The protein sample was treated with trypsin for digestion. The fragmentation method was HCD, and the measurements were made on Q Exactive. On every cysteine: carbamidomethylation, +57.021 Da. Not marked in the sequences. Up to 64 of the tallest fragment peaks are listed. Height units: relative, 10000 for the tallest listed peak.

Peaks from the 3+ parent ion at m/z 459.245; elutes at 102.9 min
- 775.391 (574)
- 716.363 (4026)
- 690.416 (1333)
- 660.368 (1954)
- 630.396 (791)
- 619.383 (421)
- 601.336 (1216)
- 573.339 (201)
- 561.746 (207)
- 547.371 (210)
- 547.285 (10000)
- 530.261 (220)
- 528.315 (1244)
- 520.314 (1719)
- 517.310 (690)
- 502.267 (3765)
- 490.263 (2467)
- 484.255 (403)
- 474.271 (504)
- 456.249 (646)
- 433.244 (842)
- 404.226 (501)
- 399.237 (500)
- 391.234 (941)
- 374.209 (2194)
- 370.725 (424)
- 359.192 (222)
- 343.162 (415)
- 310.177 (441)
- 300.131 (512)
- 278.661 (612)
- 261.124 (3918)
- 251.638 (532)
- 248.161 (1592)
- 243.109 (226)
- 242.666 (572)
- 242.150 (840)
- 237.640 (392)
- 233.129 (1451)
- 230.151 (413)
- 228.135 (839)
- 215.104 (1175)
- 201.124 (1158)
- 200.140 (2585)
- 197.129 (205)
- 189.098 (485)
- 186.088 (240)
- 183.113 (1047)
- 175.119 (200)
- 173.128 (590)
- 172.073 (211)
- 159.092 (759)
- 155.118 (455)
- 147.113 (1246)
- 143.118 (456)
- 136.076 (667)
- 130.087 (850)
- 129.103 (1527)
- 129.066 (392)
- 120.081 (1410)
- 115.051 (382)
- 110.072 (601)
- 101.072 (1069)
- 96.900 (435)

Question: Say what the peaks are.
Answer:
147.11  y_1+ +K
248.16  y_2+ +T
433.24  y_4+ +GQ
490.26  y_5+ +G
547.29  y_6+ +G
660.37  y_7+ +I
775.39  y_8+ +D
261.12  b_2+ +PY
374.21  b_3+ +I
502.27  b_4+ +Q
601.34  b_5+ +V
716.36  b_6+ +D
129.10  y_1-H2O+
130.09  y_1-NH3+
230.15  y_2-H2O+
359.19  y_3-NH3+
530.26  y_6-NH3+
484.26  b_4-H2O+
233.13  a_2+
474.27  a_4+
573.34  a_5+
115.05  int. GG
172.07  int. GGG
186.09  int. GQ
200.14  int. QV-CO
215.10  int. VD
228.14  int. QV
242.15  int. IQ
243.11  int. GGQ
300.13  int. GGGQ
343.16  int. QVD
456.25  int. IQVD
101.07  imm Q
136.08  imm Y

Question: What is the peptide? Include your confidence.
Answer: PYIQVDIGGGQTK
Posterior probability: 99%

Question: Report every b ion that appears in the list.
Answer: b2, b3, b4, b5 and b6.

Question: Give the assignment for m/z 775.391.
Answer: m/z 775.391 represents y_8+, namely the last 8 residues (DIGGGQTK), charge 1+.

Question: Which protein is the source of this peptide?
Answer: Endoplasmic reticulum chaperone BiP (Hspa5, P20029), residues 127 to 139.

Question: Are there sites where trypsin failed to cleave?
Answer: No missed cleavages.